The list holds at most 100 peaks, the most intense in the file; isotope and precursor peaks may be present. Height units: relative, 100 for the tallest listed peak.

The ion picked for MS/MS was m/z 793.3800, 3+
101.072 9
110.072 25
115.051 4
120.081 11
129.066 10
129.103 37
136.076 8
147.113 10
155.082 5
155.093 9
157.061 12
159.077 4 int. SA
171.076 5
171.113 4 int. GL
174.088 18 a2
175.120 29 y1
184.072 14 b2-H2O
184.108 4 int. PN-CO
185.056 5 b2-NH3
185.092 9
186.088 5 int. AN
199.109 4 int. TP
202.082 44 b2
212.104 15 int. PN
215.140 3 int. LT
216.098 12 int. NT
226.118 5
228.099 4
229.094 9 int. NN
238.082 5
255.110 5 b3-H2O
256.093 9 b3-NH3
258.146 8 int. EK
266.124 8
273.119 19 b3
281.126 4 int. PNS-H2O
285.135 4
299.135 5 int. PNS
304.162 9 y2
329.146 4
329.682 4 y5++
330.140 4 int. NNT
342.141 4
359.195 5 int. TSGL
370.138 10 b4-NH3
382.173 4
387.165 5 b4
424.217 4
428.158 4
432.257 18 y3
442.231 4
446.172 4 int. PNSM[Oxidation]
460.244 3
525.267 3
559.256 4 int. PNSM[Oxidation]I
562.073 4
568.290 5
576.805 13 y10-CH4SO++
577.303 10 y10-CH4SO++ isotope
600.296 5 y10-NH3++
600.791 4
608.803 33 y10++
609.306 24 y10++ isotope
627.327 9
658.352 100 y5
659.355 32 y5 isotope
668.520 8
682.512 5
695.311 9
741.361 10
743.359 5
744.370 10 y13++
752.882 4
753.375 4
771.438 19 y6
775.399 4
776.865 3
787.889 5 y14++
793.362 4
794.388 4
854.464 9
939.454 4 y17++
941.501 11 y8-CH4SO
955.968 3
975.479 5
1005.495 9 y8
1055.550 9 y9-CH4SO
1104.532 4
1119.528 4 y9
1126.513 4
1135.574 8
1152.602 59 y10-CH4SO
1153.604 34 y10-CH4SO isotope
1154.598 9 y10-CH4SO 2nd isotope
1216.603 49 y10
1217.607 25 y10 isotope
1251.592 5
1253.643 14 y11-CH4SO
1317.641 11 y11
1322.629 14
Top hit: NSANNTTTSGLTPNSM[Oxidation]IPEKER
ID confidence: 99%
Modifications: oxidation on M16
Chemical formula: C95H160N30O39S
Precursor error: +0.1 ppm
Explained intensity: 69%
Cleavages seen: 15 of 21
Protein match: Zinc finger protein 618 (ZNF618, Q5T7W0)
Protein positions: 445-466
Taxon: Homo sapiens

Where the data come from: Species of origin: Homo sapiens. The proteins had been digested by trypsin. The method of fragmentation was HCD.